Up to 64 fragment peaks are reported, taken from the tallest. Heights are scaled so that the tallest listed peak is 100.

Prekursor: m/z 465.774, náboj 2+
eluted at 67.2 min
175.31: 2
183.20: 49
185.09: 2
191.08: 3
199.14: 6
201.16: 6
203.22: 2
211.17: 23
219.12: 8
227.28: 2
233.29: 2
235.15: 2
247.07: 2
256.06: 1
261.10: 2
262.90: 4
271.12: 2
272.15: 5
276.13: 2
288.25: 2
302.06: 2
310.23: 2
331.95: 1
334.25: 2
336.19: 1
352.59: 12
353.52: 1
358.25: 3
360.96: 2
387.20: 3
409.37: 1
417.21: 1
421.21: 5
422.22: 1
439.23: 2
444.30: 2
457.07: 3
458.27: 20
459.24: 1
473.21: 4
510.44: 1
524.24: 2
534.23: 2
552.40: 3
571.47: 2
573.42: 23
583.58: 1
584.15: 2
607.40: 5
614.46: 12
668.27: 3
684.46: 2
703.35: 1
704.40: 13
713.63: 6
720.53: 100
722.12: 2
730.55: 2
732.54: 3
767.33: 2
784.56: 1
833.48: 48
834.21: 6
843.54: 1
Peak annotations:
288.25: y2+ +IR
387.20: y3+ +V
458.27: y4+ +A
573.42: y5+ +D
720.53: y6+ +F
833.48: y7+ +L
211.17: b2+ +PL
358.25: b3+ +F
473.21: b4+ +D
183.20: a2+
459.24: y4+ M+1
Call: PLFDAVIR
Chance of being right: 0.99
Formula: C44H71N11O11; Theoretical neutral mass: 929.5335 Da; Explained intensity: 62%; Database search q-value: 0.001; Measured neutral mass: 929.533 Da

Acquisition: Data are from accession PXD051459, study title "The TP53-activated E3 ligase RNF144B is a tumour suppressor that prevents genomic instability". The sample analysed here came from Mus musculus. Experimental condition: material: oncogene-expressing (E1A, HRas G12V) mouse embryonic fibroblasts; genotype: Rnf144b knockdown (shRNA); medium: DMEM with 10% FBS. Digestion was done with trypsin. Mass spectrometer Orbitrap Eclipse, fragmentation HCD. The fragment scans are low resolution (about ±0.5 m/z).